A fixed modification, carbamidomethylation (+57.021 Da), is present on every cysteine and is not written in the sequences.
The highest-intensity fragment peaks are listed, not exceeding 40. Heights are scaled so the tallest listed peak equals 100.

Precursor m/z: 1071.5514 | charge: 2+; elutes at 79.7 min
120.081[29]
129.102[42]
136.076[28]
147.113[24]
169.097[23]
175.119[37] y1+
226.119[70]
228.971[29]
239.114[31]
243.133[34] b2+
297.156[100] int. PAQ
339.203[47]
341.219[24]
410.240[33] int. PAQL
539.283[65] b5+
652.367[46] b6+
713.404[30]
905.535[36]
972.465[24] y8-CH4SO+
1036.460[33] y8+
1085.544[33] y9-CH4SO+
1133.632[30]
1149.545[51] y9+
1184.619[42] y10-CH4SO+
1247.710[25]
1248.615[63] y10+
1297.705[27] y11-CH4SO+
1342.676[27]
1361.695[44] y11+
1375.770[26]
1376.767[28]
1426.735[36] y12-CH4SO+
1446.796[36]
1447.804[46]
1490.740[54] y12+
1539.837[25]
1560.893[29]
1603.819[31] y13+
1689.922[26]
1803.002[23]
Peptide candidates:
1) IEPAQLEIVLDM(+15.99)LEDELR [90%]
Mods: oxidation on M12; Molecular formula: C93H156N22O33S; Calculated mass: 2141.0926 Da; Error: -2.0 ppm; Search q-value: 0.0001; Neutral mass: 2141.088 Da; Residues whose order the peaks leave open: I1-E2, P3-Q5, D11-L17

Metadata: The sample: organism: Metallosphaera javensis; material: whole cells; treatment: none (host monoculture). For digestion, trypsin was used. MS/MS on Orbitrap Exploris 480, fragmentation by HCD.